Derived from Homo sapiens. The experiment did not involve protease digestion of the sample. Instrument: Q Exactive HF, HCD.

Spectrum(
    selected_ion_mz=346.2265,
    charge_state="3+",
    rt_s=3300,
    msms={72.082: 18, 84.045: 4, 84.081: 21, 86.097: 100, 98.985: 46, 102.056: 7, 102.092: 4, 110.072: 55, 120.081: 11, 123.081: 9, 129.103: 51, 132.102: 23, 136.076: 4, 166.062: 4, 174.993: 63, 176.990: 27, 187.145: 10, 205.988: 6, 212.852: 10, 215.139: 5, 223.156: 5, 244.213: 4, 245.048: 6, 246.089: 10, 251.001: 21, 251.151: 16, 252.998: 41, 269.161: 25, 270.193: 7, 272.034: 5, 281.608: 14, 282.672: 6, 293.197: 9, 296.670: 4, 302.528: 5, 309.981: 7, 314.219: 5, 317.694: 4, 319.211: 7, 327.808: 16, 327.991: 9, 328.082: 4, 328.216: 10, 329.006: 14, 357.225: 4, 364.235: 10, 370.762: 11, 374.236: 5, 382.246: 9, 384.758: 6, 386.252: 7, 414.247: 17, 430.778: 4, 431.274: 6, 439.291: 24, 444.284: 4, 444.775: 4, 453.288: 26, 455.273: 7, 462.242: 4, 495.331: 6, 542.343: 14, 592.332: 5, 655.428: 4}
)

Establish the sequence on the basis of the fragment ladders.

Precursor: m/z 346.2265; charge: 3+; neutral mass: 1035.658 Da.

y series (read from the C-terminus; start 19.018, water plus a proton):
y1 132.102: +113.084 = L/I
y2 269.161: +137.059 = H
y3 382.246: +113.085 = L/I
y4 495.331: +113.085 = L/I
From the last y ion up to MH+: 541.33 = residues not identified by this step

b series, reading in from the N-terminus, initial value a proton (1.007):
b2 270.193: +269.186 = possibly L/I + R
b3 357.225: +87.032 = S
b4 414.247: +57.022 = G
b5 542.343: +128.096 = K
b6 655.428: +113.085 = L/I
MH+ - H2O - last b ion: 363.23 = residues not identified by this step

What the steps support is [gap 269.186]SGKLLHL; they leave the rest open. L stands for leucine or isoleucine, which have the same mass.

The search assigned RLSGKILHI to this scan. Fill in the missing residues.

269.186: RL, 269.185 by calculation
The peptide's calculated mass is 1035.655 Da.

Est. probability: 99%
Labelled peaks: {"imm(K-17)": 84.081, "imm(L/I)": 86.097, "imm(H)": 110.072, "y1": 132.102, "y2-18": 251.151, "y2": 269.161, "b2": 270.193, "b6-18^2": 319.211, "b6^2": 328.216, "b3": 357.225, "y3-18": 364.235, "y3": 382.246, "b7^2": 384.758, "a4": 386.252, "b4": 414.247, "b8-18^2": 444.284, "b8-17^2": 444.775, "b8^2": 453.288, "y4": 495.331, "b5": 542.343, "b6": 655.428}